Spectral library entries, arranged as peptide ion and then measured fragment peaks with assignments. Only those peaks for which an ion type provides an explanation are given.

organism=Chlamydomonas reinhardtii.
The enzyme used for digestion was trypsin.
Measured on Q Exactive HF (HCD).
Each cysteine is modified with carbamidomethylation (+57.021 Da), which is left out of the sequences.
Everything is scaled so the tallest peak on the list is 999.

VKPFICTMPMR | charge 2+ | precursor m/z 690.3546
1. 1152.536[999] y9
2. 795.330[522] y6
3. 908.415[503] y7
4. 175.119[307] y1
5. 576.772[246] y9++
6. 1055.485[223] y8
7. 403.211[190] y3
8. 635.300[188] y5
9. 120.081[156] imm F
10. 211.144[149] b2-NH3
11. 228.171[128] b2
12. 358.214[120] internal-PFI
13. 534.255[106] y4
14. 386.185[81] y3-NH3
15. 641.322[65] y10++ isotope
16. 640.818[63] y10++
17. 1135.510[47] y9-NH3
18. 158.092[42] y1-NH3
Assignment confidence: 0.99